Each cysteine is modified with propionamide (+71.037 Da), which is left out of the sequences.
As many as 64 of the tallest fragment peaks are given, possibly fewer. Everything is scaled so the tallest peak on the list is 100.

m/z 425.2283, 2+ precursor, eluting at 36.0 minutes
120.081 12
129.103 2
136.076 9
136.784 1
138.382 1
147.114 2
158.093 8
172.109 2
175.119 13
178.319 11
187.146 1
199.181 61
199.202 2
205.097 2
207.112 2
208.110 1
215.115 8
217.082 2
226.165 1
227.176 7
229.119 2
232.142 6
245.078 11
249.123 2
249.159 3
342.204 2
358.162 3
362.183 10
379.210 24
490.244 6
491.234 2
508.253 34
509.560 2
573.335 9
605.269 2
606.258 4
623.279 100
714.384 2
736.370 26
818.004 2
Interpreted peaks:
y1 +R 175.119
y2 +G 232.142
y3 +F 379.210
y4 +E 508.253
y5 +D 623.279
y6 +I 736.370
b2 +LI 227.176
b3 +D 342.204
y1-NH3 158.093
y2-NH3 215.115
y3-NH3 362.183
y4-H2O 490.244
y5-H2O 605.269
y5-NH3 606.258
a2 199.181
int FG 205.097
int DE-CO 217.082
int ID 229.119
int DE 245.078
int IDE 358.162
F immonium 120.081
Likeliest peptide: LIDEFGR
Confidence: 0.99
Close rivals: none
Modifications: none; Chemical formula: C38H60N10O12; Error: +3.3 ppm; Intensity explained: 86%; Backbone bonds with an ion: 6 of 6; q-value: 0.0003; Neutral mass: 848.442 Da; Order not shown by the fragments: none

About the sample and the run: Recorded for this sample: organism: Arabidopsis thaliana; material: recombinant DMC1 protein purified from Escherichia coli; treatment: in vitro ubiquitination assay. Peptides were generated by digestion with trypsin. Source instrument: Orbitrap Fusion Lumos.